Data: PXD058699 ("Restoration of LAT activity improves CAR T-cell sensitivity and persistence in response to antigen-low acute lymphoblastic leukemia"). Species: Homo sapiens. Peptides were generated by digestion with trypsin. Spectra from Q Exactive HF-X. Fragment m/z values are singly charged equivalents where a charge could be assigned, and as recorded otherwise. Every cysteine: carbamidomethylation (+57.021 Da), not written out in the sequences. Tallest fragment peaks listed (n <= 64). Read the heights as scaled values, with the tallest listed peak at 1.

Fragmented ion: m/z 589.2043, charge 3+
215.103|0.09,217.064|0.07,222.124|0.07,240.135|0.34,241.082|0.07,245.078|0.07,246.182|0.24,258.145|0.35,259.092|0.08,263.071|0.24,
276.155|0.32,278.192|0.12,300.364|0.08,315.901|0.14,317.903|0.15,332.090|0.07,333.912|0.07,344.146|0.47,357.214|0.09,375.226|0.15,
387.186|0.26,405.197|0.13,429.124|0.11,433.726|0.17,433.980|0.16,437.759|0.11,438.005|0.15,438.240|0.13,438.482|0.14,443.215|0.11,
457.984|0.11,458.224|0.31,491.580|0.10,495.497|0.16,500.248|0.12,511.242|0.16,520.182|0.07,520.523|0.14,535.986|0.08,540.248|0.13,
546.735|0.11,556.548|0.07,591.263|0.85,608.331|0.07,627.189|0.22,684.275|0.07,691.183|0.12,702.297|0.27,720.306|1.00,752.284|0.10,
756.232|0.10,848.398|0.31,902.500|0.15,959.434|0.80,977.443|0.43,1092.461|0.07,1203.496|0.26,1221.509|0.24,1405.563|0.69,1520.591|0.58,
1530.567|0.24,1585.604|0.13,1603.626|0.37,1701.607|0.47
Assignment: M(ox)DS(ph)DEDEKEGEEEK [high, 99%]
Monoisotopic mass: 1764.5921 Da | Precursor mass error: -0.6 ppm | Explained intensity: 54% | Backbone bonds with an ion: 9 of 13 | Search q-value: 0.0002 | Species: Homo sapiens | Residues whose order the peaks leave open: M1-D2, S3-D4, G10-E11, E13-K14
Peak annotations: 241.08 (EE-H2O internal); 245.08 (DE internal); 258.15 (y2-H2O); 259.09 (EE internal); 263.07 (b2); 276.16 (y2); 332.09 (b3-H3PO4); 387.19 (y3-H2O); 405.20 (y3); 546.74 (y9++); 556.55 (p-H3PO4+++); 591.26 (y5); 691.18 (b6-H3PO4); 702.30 (y6-H2O); 720.31 (y6); 752.28 (y12++); 848.40 (y7); 959.43 (y8-H2O); 977.44 (y8); 1092.46 (y9); 1203.50 (y10-H2O); 1221.51 (y10); 1405.56 (y12-H3PO4); 1520.59 (y13-H3PO4)